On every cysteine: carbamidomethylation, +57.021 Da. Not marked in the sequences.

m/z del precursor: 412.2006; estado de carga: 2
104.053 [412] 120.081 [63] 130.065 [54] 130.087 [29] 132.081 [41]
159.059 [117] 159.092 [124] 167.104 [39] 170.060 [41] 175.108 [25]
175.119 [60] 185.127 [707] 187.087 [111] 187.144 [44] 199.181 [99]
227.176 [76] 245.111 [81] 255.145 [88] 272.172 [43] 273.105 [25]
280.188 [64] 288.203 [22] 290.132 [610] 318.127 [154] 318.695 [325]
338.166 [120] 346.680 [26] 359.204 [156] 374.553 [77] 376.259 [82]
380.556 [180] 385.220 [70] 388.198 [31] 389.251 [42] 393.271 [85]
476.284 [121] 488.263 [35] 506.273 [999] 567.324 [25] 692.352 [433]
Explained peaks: y1 175.119, y2 272.172, y3 359.204, y4 506.273, y5 692.352, y5^2 346.680, b2 318.127, y2-17 255.145, y4-18 488.263, y5-17^2 338.166, a2 290.132, Imm-M 104.053, Imm-F 120.081, Imm-W 159.092
Best candidate: MWFSPR
Confidence: confident
Modifications: none; Precursor error: +2.4 ppm; Matched intensity: 56%; Bond coverage: 5 of 5; Organism: Homo sapiens; Residues the ladder does not order: none

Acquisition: The biological material was derived from Homo sapiens. Experimental condition: material: cells; strain: 143B.TK- and its rho0 derivative (mixed); method: SILAC labelling, Q Exactive; silac mix: rho0 cells versus parental 143B.TK- cells. Digestion was done with trypsin. Fragmented by HCD.